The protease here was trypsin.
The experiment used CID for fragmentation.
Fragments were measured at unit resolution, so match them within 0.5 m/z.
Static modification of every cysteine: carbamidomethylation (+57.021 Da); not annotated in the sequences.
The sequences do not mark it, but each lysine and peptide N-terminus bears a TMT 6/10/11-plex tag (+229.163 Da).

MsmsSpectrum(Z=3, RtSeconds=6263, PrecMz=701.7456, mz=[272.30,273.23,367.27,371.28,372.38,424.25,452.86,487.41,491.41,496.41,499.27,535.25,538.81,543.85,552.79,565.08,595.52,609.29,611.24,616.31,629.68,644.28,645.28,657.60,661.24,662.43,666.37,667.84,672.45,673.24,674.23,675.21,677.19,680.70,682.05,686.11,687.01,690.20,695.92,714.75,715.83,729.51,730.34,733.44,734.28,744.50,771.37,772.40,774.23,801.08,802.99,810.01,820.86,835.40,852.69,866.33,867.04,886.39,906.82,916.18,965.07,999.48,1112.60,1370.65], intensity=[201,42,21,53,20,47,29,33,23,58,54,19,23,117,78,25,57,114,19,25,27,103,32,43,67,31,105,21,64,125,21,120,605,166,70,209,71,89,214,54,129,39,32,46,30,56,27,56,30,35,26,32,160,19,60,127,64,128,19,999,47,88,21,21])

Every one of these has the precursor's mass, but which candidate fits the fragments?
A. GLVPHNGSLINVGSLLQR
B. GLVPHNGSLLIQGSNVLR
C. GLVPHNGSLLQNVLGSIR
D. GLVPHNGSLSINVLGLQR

Which one? A, GLVPHNGSLINVGSLLQR.

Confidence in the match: 99%
Interpreted peaks: 677.19 [y13-H2O^2+ or y13-NH3^2+]; 695.92 [precursor-H2O^3+]; 686.11 [y13^2+]; 715.83 [b12^2+]; 886.39 [y8]; 673.24 [y6]; 543.85 [b9-H2O^2+]; 609.29 [b10^2+]; 666.37 [b11^2+]; 999.48 [y9]; 552.79 [b9^2+]; 496.41 [b8^2+]; 744.50 [b13^2+]; 772.40 [y7]; 499.27 [b3]; 424.25 [b6^2+]; 965.07 [b17^2+]; 733.44 [b5]; 452.86 [b7^2+]; 802.99 [y15^2+]; 616.31 [y5]; 1112.60 [y10]; 674.23 [y6 13C]; 367.27 [b5^2+]; 1370.65 [y13]